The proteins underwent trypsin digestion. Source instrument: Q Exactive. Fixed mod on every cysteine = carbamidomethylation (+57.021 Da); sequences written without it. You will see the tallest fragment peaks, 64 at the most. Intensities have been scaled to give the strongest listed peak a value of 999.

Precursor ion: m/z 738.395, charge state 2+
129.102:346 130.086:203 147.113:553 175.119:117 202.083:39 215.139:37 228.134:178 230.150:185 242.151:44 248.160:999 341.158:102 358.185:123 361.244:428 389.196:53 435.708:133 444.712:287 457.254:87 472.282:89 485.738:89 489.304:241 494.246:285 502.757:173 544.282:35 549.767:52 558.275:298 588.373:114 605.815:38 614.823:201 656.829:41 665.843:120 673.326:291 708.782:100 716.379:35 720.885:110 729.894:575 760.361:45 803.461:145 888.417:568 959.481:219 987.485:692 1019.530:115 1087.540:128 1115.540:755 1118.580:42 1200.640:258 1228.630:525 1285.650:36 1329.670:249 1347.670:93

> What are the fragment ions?
y1 at 147.113, y2 at 248.160, y3 at 361.244, y4 at 489.304, y5 at 588.373, y7 at 803.461, y9 at 1019.530, b2 at 202.083, b3 at 358.185, b4 at 457.254, b5 at 544.282, b6 at 673.326, b7 at 760.361, b8 at 888.417, b8 2+ at 444.712, b9 at 987.485, b9 2+ at 494.246, b10 at 1115.540, b10 2+ at 558.275, b11 at 1228.630, b11 2+ at 614.823, b12 at 1329.670, y1-H2O at 129.102, y1-NH3 at 130.086, y2-H2O at 230.150, y4-NH3 at 472.282, b3-NH3 at 341.158, b8-H2O 2+ at 435.708, b9-NH3 2+ at 485.738, b10-NH3 2+ at 549.767, b11-H2O 2+ at 605.815, b12-NH3 2+ at 656.829, a11 at 1200.640, int(LT) at 215.139, int(QV) at 228.134, int(QL) at 242.151

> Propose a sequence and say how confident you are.
SNRVSESQVQLTK
Reliability: secure, 99%
Close rivals: -

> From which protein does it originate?
Vitellogenin B1 (vtg b1, Q7SZF6), residues 269 to 281 (shared; other genes: 1).

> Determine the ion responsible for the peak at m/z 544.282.
The peak at m/z 544.282 belongs to b5, i.e. the first 5 residues (SNRVS), charge 1+.

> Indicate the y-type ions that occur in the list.
y1, y2, y3, y4, y5, y7 and y9.

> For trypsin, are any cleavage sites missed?
Missed cleavage count: 1; located after R3.